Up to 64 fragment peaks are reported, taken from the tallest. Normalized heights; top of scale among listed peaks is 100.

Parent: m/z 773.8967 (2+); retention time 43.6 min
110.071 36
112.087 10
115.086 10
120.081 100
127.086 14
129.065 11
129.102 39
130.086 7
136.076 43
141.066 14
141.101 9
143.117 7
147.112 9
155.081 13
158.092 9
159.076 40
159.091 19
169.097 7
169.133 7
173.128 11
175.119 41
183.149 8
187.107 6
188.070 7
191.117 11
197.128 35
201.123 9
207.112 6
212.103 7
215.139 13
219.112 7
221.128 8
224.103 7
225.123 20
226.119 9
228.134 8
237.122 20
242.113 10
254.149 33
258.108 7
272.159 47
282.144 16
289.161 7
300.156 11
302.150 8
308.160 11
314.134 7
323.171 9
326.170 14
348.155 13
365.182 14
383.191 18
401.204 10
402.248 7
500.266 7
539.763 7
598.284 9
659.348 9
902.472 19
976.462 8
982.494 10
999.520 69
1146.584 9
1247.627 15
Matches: {"E[Carbamidomethyl]LTFPGSVQEINR": "50%", "[Carbamidomethyl]-ELTFPGSVQEINR": "10%"}
Localization is not certain.
Observed mass: 1545.779 Da
Peak identities (best match): {"120.081": "immonium F", "999.520": "y9", "272.159": "a2", "175.119": "y1", "159.076": "a1", "197.128": "int(LT-H2O)", "902.472": "y8", "383.191": "b3-H2O", "282.144": "b2-H2O", "1247.627": "y11", "127.086": "int(PG-CO)", "215.139": "int(LT)", "155.081": "int(PG)", "300.156": "b2", "242.113": "int(PGS)", "112.087": "immonium R-NH3", "401.204": "b3", "982.494": "y9-NH3", "659.348": "y5", "158.092": "y1-NH3", "1146.584": "y10", "598.284": "int(PGSVQE)", "228.134": "int(VQ)", "302.150": "int(FPG)", "500.266": "y9^2+", "224.103": "int(PGS-H2O)", "289.161": "y2", "169.097": "int(SV-H2O)", "258.108": "int(QE)", "402.248": "y3", "187.107": "int(SV)"}

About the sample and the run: The digesting enzyme was trypsin. Which fragmentation method? HCD.